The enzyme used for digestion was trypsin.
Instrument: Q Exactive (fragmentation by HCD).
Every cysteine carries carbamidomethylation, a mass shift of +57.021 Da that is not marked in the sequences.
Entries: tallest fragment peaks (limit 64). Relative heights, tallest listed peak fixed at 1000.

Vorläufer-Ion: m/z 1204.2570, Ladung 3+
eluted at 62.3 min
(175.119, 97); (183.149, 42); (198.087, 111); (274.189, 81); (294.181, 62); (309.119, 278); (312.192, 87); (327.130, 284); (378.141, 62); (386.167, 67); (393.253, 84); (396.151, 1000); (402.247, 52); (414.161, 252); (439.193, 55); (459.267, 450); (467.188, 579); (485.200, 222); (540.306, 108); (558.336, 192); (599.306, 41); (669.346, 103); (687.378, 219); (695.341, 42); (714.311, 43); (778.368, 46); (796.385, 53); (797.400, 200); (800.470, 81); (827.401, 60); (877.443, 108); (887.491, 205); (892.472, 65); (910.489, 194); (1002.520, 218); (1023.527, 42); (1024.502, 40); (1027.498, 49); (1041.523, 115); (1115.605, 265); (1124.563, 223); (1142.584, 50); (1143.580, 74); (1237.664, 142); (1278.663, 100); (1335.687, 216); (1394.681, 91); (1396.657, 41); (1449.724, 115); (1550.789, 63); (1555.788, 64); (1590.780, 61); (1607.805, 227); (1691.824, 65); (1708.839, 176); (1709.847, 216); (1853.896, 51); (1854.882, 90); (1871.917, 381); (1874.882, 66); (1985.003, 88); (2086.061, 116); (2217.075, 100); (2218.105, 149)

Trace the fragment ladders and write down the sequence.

Neutral precursor mass: 3609.749 Da, from m/z 1204.2570 at charge 3+.

y ions read from the C-terminal end; the starting point is water plus a proton (19.018):
y1 175.119: +156.101 = R
y2 274.189: +99.070 = V
y3 402.247: +128.058 = Q
y4 459.267: +57.020 = G
y5 558.336: +99.069 = V
y6 687.378: +129.042 = E
y7 800.470: +113.092 = L/I
y8 887.491: +87.021 = S
y9 1002.520: +115.029 = D
y10 1115.605: +113.085 = L/I
y11 1278.663: +163.058 = Y
y12 1335.687: +57.024 = G
y13 1449.724: +114.037 = N
y14 1550.789: +101.065 = T
y15 1607.805: +57.016 = G
y16 1708.839: +101.034 = T
y17 1871.917: +163.078 = Y
y18 1985.003: +113.086 = L/I
y19 2086.061: +101.058 = T
The last y ion falls 1524.70 short of MH+, which corresponds to a gap that this step does not resolve

From a start of one proton (1.007), the b ions read from the N-terminal end:
b? 327.130: +326.123 = possibly Y + Y
b? 414.161: +87.031 = S
b? 485.200: +71.039 = A
b? 695.341: +210.141 = possibly L/I + P
b? 796.385: +101.044 = T
b? 1024.502: +228.117 = possibly D + L/I, or E + V
b? 1394.681: +370.179 = a gap that this step does not resolve

From b 1394.681, y 2086.061 and the neutral mass: 131.02 = M

Partial sequence: [326.123]SA[210.141]T[228.117][370.179]MTLYTGTNGYLDSLEVGQVR. Each L may be isoleucine.

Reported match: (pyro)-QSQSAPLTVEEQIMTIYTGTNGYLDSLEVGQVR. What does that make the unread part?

326.123 = (pyro)-QSQ (calculated 326.123)
210.141 = PL (calculated 210.137)
228.117 = VE (calculated 228.111)
370.179 = EQI (calculated 370.185)
Peptide mass: 3609.751 Da (calculated).

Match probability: 99%
Peak identities:
mz,ion
175.119,y1
274.189,y2
294.181,internal PLT-18
309.119,b3-18
312.192,internal PLT
327.130,b3
386.167,a4
396.151,b4-18
402.247,y3
414.161,b4
459.267,y4
467.188,b5-18
485.200,b5
540.306,internal PLTVE
558.336,y5
669.346,internal PLTVEE
687.378,y6
695.341,b7
778.368,b8-18
796.385,b8
800.470,y7
877.443,b9-18
887.491,y8
1002.520,y9
1024.502,b10
1115.605,y10
1278.663,y11
1335.687,y12
1394.681,b13
1449.724,y13
1550.789,y14
1590.780,y15-17
1607.805,y15
1691.824,y16-17
1708.839,y16
1709.847,y16 iso1
1853.896,y17-18
1854.882,y17-17
1871.917,y17
1985.003,y18
2086.061,y19
2217.075,y20